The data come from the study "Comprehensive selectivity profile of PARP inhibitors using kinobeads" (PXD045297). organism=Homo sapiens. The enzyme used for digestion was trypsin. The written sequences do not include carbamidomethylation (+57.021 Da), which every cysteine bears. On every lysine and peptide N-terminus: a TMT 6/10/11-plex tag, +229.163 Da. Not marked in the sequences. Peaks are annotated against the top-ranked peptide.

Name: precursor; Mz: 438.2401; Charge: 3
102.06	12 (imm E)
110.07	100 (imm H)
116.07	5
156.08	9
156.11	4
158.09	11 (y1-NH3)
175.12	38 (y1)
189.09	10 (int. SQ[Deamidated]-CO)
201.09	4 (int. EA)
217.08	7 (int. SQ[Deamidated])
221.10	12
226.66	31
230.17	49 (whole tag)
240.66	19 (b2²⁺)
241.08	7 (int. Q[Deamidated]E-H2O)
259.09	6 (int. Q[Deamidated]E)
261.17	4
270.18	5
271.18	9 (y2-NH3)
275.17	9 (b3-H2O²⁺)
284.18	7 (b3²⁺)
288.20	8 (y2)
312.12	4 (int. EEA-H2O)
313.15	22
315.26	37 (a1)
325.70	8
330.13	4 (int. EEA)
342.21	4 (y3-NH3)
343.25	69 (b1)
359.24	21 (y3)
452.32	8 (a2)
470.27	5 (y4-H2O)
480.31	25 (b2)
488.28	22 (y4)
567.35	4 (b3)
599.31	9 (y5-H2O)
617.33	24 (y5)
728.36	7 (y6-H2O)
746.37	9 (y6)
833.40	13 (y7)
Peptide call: IHSQ[Deamidated]EEALR
Conf.: confident
Modified residues: deamidation on Q4; Molecular formula: C53[13C]4H94N15[15N]O19; Monoisotopic mass: 1311.6986 Da; Intensity explained: 85%; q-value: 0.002